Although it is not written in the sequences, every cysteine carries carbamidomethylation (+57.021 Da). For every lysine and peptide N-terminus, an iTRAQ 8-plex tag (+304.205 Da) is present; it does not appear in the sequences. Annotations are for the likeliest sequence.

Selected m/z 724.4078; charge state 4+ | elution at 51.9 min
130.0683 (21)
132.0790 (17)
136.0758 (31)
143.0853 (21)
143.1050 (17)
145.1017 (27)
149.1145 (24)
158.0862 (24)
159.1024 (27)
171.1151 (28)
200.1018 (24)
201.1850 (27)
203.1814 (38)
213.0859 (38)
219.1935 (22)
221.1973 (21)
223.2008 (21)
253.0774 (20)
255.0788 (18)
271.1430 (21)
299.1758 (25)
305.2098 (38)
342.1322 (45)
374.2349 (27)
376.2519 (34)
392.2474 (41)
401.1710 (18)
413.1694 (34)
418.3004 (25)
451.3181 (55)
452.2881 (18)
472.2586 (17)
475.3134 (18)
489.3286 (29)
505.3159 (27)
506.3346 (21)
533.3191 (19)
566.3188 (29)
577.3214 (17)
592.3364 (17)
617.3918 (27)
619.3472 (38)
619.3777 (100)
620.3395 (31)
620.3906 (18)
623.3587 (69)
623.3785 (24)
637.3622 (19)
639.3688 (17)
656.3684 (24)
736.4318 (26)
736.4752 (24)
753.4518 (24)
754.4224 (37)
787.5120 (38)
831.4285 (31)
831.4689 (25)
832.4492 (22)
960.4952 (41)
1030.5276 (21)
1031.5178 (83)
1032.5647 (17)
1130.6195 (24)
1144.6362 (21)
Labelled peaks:
y1 451.3181
y3 623.3587
b1 392.2474
b3 619.3777
b6 960.4952
b7 1031.5178
b8 1130.6195
GAA internal 200.1018
QAA internal 271.1430
PDE internal 342.1322
PDEA internal 413.1694
imm. Y 136.0758
Proposed sequence: SINPDEAVAYGAAVQAAILIGDK
How sure: very likely, 90%
Modifications: only the fixed ones
Elemental formula: C115[13C]14H212N32[15N]2O40
Monoisotopic mass: 2893.6010 Da
Cleavages seen: 7 of 22
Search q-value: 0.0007
Source protein: Heat shock protein family A (Hsp70) member 2 (HSPA2, A0ABI8A679)
Position in protein: 365-387
Precursor neutral mass: 2893.602 Da

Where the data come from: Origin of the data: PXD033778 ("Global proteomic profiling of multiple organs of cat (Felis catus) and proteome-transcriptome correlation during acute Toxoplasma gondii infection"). Source species: Felis catus. Experimental condition: time: 7 days post-infection. The digestion used trypsin. Which instrument? TripleTOF 5600.